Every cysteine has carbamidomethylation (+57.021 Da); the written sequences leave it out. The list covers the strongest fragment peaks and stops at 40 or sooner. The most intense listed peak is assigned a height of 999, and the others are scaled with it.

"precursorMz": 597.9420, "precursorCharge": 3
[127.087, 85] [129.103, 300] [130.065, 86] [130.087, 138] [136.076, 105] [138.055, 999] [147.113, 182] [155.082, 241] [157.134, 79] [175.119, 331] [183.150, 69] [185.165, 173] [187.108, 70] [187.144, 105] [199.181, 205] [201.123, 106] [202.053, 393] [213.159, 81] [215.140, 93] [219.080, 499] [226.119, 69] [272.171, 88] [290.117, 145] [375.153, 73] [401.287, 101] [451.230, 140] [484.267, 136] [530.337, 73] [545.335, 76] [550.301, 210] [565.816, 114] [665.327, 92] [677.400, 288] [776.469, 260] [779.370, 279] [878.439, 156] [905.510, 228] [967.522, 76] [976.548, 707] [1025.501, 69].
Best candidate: AM(ox)SIM(ox)NSFVNDVFER
Posterior probability: 99%
Also possible: nothing close
Chemical formula: C76H118N20O26S2
Bonds covered: 8 of 14
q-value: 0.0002
Stretches of unproven order: A1-M2, S3-S7, F13-E14
What each peak is:
[127.087, 85] [none] [129.103, 300] [none] [130.065, 86] [none] [130.087, 138] [none] [136.076, 105] [none] [138.055, 999] [none] [147.113, 182] [none] [155.082, 241] [b2-CH4SO] [157.134, 79] [none] [175.119, 331] [y1] [183.150, 69] [none] [185.165, 173] [none] [187.108, 70] [none] [187.144, 105] [none] [199.181, 205] [none] [201.123, 106] [none] [202.053, 393] [none] [213.159, 81] [none] [215.140, 93] [none] [219.080, 499] [b2] [226.119, 69] [y3 2+] [272.171, 88] [none] [290.117, 145] [none] [375.153, 73] [none] [401.287, 101] [none] [451.230, 140] [y3] [484.267, 136] [none] [530.337, 73] [none] [545.335, 76] [none] [550.301, 210] [y4] [565.816, 114] [none] [665.327, 92] [y5] [677.400, 288] [none] [776.469, 260] [none] [779.370, 279] [y6] [878.439, 156] [y7] [905.510, 228] [none] [967.522, 76] [none] [976.548, 707] [none] [1025.501, 69] [y8].

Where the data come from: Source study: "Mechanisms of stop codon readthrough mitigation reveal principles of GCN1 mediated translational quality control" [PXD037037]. Species in the dataset: Caenorhabditis elegans and Homo sapiens. The sample was digested using trypsin. How were the spectra acquired? On Q Exactive HF, using HCD.